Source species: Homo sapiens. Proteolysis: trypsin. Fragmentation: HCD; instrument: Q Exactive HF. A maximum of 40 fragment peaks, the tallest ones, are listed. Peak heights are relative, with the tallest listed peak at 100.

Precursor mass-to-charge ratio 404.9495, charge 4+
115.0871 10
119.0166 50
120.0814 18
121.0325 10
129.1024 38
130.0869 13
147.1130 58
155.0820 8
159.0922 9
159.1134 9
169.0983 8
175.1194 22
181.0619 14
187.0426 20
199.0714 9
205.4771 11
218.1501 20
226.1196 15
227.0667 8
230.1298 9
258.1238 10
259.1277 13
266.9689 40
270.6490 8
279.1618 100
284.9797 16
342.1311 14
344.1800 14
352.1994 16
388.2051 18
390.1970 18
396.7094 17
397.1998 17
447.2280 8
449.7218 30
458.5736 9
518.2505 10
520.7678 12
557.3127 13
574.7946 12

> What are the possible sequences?
QDPQLHPEDPERR - 99%

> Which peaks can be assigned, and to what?
y1 (175.1194) | b2-NH3 (227.0667) | y4-NH3(2+) (270.6490) | y4(2+) (279.1618) | int PED (342.1311) | y11(4+) (344.1800) | y7(2+) (449.7218) | y11(3+) (458.5736) | y8(2+) (518.2505) | y4 (557.3127) | y9(2+) (574.7946)